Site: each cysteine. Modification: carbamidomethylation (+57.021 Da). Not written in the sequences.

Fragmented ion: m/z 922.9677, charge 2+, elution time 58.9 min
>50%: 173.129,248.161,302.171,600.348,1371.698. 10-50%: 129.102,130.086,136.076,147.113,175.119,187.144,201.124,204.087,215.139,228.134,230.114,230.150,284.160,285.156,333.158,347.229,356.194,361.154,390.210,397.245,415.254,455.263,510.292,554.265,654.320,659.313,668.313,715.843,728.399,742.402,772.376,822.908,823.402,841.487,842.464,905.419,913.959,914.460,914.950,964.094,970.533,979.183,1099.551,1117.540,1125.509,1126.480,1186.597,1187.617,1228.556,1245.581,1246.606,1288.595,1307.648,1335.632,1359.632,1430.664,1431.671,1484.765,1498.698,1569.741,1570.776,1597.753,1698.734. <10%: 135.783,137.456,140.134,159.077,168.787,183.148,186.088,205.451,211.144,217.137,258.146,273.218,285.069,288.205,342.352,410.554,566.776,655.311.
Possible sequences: {"TGAMLGQSEELQPLSQR": 0.99}
Modified residues: none | Formula: C76H129N23O28S | Calculated mass: 1843.9098 Da | Matched intensity: 29% | From protein: MKIAA1065 protein (Epn2, Q69ZS5) | Position in protein: 228-244 | Species: Mus musculus | Observed mass: 1843.921 Da | Residues whose order the peaks leave open: T1-G2, G6-Q7, S8-E9, P13-L14, S15-Q16
Fragment assignments: 159.077 = b(2), 175.119 = y(1), 230.114 = b(3), 333.158 = a(4), 361.154 = b(4), 390.210 = y(3), 600.348 = y(5), 659.313 = b(7), 728.399 = y(6), 841.487 = y(7), 913.959 = prec-H2O++, 914.460 = prec-NH3++, 970.533 = y(8), 1186.597 = y(10), 1228.556 = b(12)-NH3, 1245.581 = b(12), 1371.698 = y(12), 1484.765 = y(13)

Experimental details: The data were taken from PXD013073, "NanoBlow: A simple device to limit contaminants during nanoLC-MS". The analysed material came from Mus musculus. enzyme=trypsin. Mass spectrometer: Q Exactive. Fragmentation method: HCD.